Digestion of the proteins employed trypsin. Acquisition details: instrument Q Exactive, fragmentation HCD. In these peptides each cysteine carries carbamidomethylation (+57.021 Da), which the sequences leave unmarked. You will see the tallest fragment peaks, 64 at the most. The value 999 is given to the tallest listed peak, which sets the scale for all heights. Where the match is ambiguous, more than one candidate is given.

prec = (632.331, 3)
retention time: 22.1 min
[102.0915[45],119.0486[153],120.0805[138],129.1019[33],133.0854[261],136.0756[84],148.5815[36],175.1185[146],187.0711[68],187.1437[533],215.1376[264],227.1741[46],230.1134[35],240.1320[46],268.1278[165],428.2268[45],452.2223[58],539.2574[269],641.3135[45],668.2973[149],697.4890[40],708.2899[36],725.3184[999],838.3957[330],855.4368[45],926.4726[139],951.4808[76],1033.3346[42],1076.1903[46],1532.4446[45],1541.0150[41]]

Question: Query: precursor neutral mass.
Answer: Taking the proton mass 1.00728 off the m/z and then multiplying by 3 gives 1893.971 Da.

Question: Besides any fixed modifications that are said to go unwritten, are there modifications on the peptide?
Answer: No.

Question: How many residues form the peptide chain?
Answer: It has 17 residues.

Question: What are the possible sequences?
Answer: TLVDTELTALLGESYNR - 0.99

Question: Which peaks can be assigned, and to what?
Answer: 136.0756 = Y immonium; 175.1185 = y1; 187.0711 = internal-GE; 187.1437 = a2; 215.1376 = b2; 227.1741 = internal-LL; 452.2223 = y3; 539.2574 = y4; 641.3135 = b6-H2O; 668.2973 = y5; 708.2899 = y6-NH3; 725.3184 = y6; 838.3957 = y7; 855.4368 = b8-H2O; 926.4726 = b9-H2O; 951.4808 = y8

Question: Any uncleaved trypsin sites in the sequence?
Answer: No missed cleavages.

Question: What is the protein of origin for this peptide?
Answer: Serine/threonine-protein kinase tor (tor, Q86C65, Dictyostelium discoideum), residues 1448 to 1464.